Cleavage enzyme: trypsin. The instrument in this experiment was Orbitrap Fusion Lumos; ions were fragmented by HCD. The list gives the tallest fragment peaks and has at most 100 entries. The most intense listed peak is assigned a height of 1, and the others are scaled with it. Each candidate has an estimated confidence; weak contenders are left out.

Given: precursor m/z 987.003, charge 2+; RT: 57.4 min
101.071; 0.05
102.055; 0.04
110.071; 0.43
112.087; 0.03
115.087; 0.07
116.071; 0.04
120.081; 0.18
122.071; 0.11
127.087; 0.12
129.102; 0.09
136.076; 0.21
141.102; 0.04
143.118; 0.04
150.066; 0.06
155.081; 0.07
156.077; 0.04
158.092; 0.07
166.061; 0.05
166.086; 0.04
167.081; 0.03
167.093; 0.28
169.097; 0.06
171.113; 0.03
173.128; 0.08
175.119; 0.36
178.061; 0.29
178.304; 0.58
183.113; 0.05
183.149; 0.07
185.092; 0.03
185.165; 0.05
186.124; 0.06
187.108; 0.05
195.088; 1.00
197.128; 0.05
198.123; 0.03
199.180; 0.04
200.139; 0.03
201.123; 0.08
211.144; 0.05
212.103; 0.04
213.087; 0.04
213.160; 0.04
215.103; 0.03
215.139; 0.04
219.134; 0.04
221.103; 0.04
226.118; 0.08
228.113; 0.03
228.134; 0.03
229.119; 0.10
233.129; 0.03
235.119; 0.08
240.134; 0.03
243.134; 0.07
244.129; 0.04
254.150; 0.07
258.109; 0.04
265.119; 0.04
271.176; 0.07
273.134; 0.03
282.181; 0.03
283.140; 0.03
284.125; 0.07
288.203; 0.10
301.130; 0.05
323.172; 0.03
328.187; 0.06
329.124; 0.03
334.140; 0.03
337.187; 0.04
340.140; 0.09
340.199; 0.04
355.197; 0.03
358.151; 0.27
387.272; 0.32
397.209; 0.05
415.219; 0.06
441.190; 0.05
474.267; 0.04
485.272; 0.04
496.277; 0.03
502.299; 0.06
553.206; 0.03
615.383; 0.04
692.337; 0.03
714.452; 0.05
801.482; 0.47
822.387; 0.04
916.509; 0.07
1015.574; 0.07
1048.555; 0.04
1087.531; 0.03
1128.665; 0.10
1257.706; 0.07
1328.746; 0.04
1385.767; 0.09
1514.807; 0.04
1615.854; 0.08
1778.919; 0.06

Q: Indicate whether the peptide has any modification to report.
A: No modifications to list.

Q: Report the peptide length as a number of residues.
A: Peptide length = 18 residues.

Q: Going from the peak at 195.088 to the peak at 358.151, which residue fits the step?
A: The observed gap, 163.063, agrees with the residue mass of tyrosine (Y), 163.063.

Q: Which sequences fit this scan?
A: GHYTEGAELVDSVLDVIR
Confidence in the match: very strong, 99%
Other contenders: none close

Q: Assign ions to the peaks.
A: 175.119 = y1 | 288.203 = y2 | 387.272 = y3 | 502.299 = y4 | 615.383 = y5 | 714.452 = y6 | 801.482 = y7 | 916.509 = y8 | 1015.574 = y9 | 1128.665 = y10 | 1257.706 = y11 | 1328.746 = y12 | 1385.767 = y13 | 1514.807 = y14 | 1615.854 = y15 | 1778.919 = y16 | 195.088 = b2 | 358.151 = b3 | 158.092 = y1-NH3 | 271.176 = y2-NH3 | 485.272 = y4-NH3 | 340.140 = b3-H2O | 441.190 = b4-H2O | 167.093 = a2 | 169.097 = SV-H2O internal | 185.165 = LV-CO internal | 187.108 = SV internal | 201.123 = LD-CO internal | 213.160 = LV internal | 215.103 = VD internal | 215.139 = EL-CO internal | 229.119 = LD internal | 243.134 = EL internal | 258.109 = EGA internal | 265.119 = YT internal | 273.134 = HY-CO internal | 301.130 = HY internal | 328.187 = LVD internal | 415.219 = LVDS internal | 102.055 = imm. E | 110.071 = imm. H | 112.087 = imm. R-NH3 | 136.076 = imm. Y

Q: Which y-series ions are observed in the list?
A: y1, y2, y3, y4, y5, y6, y7, y8, y9, y10, y11, y12, y13, y14, y15 and y16.